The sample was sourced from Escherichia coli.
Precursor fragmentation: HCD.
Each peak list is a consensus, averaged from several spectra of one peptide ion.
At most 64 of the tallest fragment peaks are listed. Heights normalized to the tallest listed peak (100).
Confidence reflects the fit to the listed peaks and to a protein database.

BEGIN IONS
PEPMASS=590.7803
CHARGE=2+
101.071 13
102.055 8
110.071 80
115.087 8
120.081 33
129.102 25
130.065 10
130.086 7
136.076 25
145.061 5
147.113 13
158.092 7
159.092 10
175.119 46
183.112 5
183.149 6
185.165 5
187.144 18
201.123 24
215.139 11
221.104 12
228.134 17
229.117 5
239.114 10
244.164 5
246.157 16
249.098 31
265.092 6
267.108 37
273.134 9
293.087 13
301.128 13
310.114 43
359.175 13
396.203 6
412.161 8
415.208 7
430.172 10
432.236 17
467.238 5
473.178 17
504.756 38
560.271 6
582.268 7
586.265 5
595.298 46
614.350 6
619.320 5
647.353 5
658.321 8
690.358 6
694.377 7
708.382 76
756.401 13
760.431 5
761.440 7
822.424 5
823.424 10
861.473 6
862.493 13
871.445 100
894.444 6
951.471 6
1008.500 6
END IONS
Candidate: [Carbamyl]-EHYLYWAR
Probability: 0.99
Mods: carbamylation on the N-terminus
Calculated mass: 1179.5461 Da
Share of listed intensity explained: 55%
Cleavages seen: 7 of 7
Source protein: Protein YiiM (yiiM, P32157)
Order taken from the database: none
Ion assignments: y6 at 871.45 | imm. H at 110.07 | y5 at 708.38 | y1 at 175.12 | y4 at 595.30 | b2 at 310.11 | y7++ at 504.76 | imm. Y at 136.08 | y3 at 432.24 | b3 at 473.18 | y2 at 246.16 | int. HY at 301.13 | imm. W at 159.09 | int. HY-CO at 273.13 | imm. E at 102.06 | p-NH3++ at 582.27 | y3-NH3 at 415.21 | y1-NH3 at 158.09 | y7 at 1008.50 | b4 at 586.27 | a1 at 145.06